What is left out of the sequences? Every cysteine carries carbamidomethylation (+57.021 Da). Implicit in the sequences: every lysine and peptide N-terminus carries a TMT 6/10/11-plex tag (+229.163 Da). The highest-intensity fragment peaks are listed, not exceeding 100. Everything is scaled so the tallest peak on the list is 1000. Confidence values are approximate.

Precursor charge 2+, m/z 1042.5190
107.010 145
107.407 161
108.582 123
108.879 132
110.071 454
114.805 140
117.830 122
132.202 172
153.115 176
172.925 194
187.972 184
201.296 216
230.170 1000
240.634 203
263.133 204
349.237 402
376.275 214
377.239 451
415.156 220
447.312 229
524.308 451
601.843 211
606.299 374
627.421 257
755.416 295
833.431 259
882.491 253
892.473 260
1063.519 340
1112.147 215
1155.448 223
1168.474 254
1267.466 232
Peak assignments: 606.299 = y5+, 833.431 = y7+, 1063.519 = y9+, 377.239 = b1+, 524.308 = b2+, 230.170 = tag ion
Matches: {"FFVGPEDTEINPGNYR": "90%"}
Molecular formula: C92[13C]4H139N22[15N]O29
Calculated mass: 2083.0214 Da
Mass error: +1.0 ppm
Matched intensity: 33%
Bonds covered: 5 of 15
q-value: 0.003
Protein's organism: Homo sapiens

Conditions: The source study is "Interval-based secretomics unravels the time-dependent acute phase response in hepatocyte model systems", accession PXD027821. Sample organism: Homo sapiens. The digest was prepared with trypsin. MS instrument: Q Exactive.